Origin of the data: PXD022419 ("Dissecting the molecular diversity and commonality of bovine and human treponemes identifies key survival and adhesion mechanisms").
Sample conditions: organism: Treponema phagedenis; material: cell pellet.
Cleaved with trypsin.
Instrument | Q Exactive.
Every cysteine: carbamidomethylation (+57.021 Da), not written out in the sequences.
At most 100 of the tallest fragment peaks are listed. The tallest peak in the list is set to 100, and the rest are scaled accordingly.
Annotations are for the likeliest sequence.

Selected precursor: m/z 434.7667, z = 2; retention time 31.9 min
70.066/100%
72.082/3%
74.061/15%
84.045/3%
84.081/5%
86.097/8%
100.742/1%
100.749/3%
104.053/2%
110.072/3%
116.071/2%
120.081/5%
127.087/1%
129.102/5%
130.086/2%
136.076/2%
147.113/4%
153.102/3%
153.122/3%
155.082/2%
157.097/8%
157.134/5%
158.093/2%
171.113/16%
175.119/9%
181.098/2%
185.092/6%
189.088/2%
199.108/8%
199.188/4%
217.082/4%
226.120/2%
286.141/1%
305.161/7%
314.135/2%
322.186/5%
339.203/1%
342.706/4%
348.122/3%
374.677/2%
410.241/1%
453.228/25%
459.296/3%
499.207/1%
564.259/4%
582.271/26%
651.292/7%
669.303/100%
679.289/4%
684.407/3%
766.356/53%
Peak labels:
m/z 70.066: imm P
m/z 84.045: imm Q-NH3
m/z 84.081: imm K-NH3
m/z 86.097: imm L/I
m/z 129.102: y1-H2O
m/z 130.086: y1-NH3
m/z 147.113: y1
m/z 157.134: a2
m/z 339.203: int LPQ
m/z 342.706: y6^2+
m/z 410.241: b4
m/z 459.296: y4
m/z 684.407: y6
Top candidate: ALPQLAQK
Match confidence: high
Precursor error: +1.2 ppm
Intensity explained: 29%
Bonds covered: 3 of 7
Observed mass: 867.519 Da
Another precursor seems to contribute: TPSEMFR, 2+, precursor 434.21. Ions: y1 175.119, b2 199.108, b3 286.141, y2 322.186, y3 453.228, y4 582.271, y5 669.303, y6 766.356